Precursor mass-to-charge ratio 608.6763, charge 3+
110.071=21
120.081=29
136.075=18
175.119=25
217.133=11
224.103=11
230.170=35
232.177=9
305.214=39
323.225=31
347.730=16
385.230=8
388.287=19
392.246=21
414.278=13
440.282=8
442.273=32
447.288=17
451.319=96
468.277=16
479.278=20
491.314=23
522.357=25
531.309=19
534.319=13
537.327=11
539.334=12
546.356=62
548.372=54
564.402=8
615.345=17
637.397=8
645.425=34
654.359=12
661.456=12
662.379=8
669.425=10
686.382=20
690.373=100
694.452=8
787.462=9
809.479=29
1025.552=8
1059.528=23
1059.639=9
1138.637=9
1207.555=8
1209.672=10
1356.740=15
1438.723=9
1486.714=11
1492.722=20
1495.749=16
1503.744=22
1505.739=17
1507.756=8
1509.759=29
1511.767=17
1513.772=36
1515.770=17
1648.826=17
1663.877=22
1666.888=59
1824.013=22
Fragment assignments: 120.081: Imm-F | 136.075: Imm-Y | 175.119: y1 | 305.214: cleaved tag | 347.730: y3^2+ | 440.282: a1 | 468.277: b1 | 615.345: b2 | 686.382: b3 | 694.452: y3 | 809.479: y4 | 1025.552: y6 | 1138.637: y7 | 1209.672: y8 | 1356.740: y9 | 1824.013: p
Match: [+304.2071]-YFALTDDSK[+304.2071]R [confident, 99%]
Error: -0.2 ppm
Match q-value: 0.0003
Protein: tRNA (guanine-N(7)-)-methyltransferase non-catalytic subunit WDR4 (Wdr4, Q9EP82)
Residues: 77-86
Organism: Mus musculus
Precursor neutral mass: 1823.007 Da
Order not shown by the fragments: T5-D6, S8-K9

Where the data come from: Derived from Mus musculus. Experimental condition: material: chondrocytes; extract: total protein (unenriched); fraction: 01. Proteolytic enzyme: trypsin. The experiment used Orbitrap Fusion Lumos as its mass spectrometer.